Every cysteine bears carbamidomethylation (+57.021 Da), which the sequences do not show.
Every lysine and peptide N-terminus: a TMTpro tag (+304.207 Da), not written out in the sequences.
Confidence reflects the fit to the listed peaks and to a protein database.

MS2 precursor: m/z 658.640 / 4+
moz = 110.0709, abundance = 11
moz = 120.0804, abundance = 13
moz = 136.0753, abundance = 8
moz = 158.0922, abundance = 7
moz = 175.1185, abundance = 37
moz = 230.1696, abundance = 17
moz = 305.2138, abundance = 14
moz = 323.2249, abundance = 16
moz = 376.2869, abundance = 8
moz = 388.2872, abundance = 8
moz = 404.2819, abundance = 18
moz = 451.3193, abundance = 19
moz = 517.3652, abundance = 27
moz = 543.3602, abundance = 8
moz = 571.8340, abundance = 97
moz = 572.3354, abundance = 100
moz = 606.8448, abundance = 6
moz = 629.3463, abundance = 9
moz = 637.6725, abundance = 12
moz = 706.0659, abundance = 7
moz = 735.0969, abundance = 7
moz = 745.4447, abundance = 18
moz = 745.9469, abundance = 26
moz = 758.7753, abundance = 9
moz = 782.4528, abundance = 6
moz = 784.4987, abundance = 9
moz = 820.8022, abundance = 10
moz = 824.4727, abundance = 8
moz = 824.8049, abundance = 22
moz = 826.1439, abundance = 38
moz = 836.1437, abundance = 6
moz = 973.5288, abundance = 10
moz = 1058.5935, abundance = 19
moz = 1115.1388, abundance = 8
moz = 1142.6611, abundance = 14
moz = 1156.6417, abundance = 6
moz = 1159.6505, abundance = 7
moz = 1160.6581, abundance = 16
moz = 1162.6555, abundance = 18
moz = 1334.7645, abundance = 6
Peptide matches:
1. VLPAQEKN(deam)SRDQLLAAIR (0.90)
Molecular formula: C103[13C]14H201N29[15N]4O34
Backbone bonds with an ion: 7 of 17
Observed mass: 2630.531 Da
Residues whose order the peaks leave open: P3-K7, S9-D11, Q12-L13, L14-I17
Ions assigned: {"y1-NH3": 158.0922, "y1": 175.1185, "cleaved tag": 305.2138, "a1": 376.2869, "b1": 404.2819, "b2": 517.3652, "y5": 543.3602, "y10++": 571.8340, "y10++ isotope": 572.3354, "y11++": 629.3463, "b8++": 745.4447, "b8++ isotope": 745.9469, "y7": 784.4987, "internal-PAQEKN(deam)": 973.5288, "y10": 1142.6611}

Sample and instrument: The biological source of the sample is Homo sapiens. The enzyme used for digestion was trypsin. The fragmentation method was HCD, and the measurements were made on Orbitrap Exploris 480.